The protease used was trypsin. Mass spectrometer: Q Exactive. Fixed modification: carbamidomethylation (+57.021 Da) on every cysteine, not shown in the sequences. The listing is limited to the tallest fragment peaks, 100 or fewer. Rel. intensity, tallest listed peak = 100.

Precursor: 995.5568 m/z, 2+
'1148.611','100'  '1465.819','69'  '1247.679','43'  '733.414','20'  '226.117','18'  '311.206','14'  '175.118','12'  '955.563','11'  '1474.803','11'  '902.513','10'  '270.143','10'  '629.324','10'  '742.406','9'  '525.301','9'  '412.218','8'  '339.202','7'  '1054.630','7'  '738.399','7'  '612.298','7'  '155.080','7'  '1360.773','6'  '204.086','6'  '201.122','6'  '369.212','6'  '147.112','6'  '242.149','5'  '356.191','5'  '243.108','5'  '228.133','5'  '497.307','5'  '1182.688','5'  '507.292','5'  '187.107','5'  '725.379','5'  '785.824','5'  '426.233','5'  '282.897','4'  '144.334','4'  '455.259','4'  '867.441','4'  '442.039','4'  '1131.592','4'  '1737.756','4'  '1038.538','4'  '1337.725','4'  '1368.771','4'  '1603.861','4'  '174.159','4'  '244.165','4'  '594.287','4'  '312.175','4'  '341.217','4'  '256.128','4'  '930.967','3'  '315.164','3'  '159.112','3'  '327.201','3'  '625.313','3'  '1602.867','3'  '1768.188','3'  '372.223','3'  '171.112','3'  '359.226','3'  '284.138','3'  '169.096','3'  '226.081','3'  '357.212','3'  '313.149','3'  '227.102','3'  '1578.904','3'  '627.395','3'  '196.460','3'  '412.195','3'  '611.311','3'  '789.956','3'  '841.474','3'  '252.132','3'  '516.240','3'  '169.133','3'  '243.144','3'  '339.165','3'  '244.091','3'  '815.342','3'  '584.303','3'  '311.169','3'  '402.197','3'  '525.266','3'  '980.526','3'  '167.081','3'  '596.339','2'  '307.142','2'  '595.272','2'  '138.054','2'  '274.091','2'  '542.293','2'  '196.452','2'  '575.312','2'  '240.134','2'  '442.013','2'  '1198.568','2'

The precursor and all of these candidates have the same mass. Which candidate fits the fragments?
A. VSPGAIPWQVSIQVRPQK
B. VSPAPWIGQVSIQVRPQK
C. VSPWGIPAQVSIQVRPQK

Candidate A. Compare the matched b and y ions: 15 for A, 8 for B and 8 for C.

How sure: 90%
Ion assignments: 147.112: y1, 159.112: a2, 169.096: b2-18, 187.107: b2, 226.117: internal PGA, 242.149: internal GAI, 313.149: internal SPGA, 315.164: internal QVS, 339.202: internal PGAI, 341.217: internal IQV, 372.223: y3, 412.195: internal PWQ, 412.218: b5, 497.307: a6, 507.292: b6-18, 525.301: b6, 627.395: y5, 733.414: y12^2+, 789.956: y13^2+, 902.513: y16^2+, 955.563: y8, 1054.630: y9, 1182.688: y10, 1368.771: y11, 1465.819: y12, 1578.904: y13
Probably mixed in: ISSVQNIVPALEIANQHR (2+), giving 175.118: y1, 201.122: b2, 312.175: y2, 625.313: y5, 629.324: b6, 738.399: y6, 742.406: b7, 841.474: b8, 867.441: y7, 980.526: y8, 1148.611: y10, 1247.679: y11, 1474.803: y13, 1602.867: y14